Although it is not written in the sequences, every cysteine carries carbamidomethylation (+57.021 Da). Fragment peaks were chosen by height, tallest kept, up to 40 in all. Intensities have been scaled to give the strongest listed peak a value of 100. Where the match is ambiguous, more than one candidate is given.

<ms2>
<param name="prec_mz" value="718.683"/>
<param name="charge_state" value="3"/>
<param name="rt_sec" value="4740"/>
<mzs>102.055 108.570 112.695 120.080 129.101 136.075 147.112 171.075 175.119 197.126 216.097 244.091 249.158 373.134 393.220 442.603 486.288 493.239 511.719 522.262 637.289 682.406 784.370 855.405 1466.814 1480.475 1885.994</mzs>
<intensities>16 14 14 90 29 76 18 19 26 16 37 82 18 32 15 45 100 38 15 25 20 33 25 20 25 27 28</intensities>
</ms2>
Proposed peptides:
#1 NEELLAQITSEAAFDEAFR - good
Molecular formula: C94H144N24O34; Monoisotopic mass: 2153.0277 Da; Intensity explained: 43%; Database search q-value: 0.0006; Protein: Solute-binding protein family 5 domain-containing protein (HMPREF9195_01701, A0AA87NNS8); Position in protein: 533-551; Neutral mass: 2153.027 Da; Order taken from the database: N1-E2, L4-A12, A17-F18
Ions assigned:
  102.055 Imm-E
  120.080 Imm-F
  175.119 y1
  216.097 a2
  244.091 b2
  373.134 b3
  393.220 y3
  522.262 y4
  637.289 y5
  784.370 y6
  855.405 y7

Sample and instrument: The sample: material: cell pellet. Digested with trypsin. Instrument used: Q Exactive.